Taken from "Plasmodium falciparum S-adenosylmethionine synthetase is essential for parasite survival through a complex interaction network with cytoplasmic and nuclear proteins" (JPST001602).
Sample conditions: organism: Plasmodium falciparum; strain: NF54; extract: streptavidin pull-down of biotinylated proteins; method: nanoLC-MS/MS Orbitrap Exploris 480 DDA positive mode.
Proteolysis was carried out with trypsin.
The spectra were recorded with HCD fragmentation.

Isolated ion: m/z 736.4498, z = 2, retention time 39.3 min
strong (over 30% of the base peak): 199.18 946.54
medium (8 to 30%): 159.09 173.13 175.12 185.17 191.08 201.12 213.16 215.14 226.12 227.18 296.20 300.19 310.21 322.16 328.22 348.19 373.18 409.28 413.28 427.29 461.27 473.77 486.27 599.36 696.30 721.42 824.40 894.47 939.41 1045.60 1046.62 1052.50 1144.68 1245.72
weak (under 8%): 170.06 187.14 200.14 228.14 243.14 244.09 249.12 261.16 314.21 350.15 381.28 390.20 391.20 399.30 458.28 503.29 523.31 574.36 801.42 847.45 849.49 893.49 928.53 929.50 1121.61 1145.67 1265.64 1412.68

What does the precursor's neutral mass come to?
By the relation M = (m/z − 1.00728) × 2, M is 1470.885 Da.

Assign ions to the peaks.
261.16  y2 +NK
348.19  y3 +S
461.27  y4 +I
574.36  y5 +I
721.42  y6 +F
849.49  y7 +Q
946.54  y8 +P
473.77  y8²⁺
1045.60  y9 +V
523.31  y9²⁺
1144.68  y10 +V
1245.72  y11 +T
227.18  b2 +II
328.22  b3 +T
427.29  b4 +V
928.53  y8-H2O
929.50  y8-NH3
310.21  b3-H2O
409.28  b4-H2O
199.18  a2
399.30  a4
173.13  internal TV-CO
187.14  internal IT-CO
201.12  internal TV
215.14  internal IT
226.12  internal PQ
296.20  internal VVP
300.19  internal TVV
373.18  internal PQF
413.28  internal ITVV
486.27  internal PQFI

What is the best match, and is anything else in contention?
IITVVPQFIISNK, very strong, 99%

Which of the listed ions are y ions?
y2, y3, y4, y5, y6, y7, y8, y9, y10 and y11.

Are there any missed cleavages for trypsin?
No site was missed.

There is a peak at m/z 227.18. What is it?
The m/z 227.18 peak is b2, meaning the first 2 residues (II), charge 1+.

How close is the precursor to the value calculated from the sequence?
Calculated m/z 736.4478 implies an error of +2.7 ppm.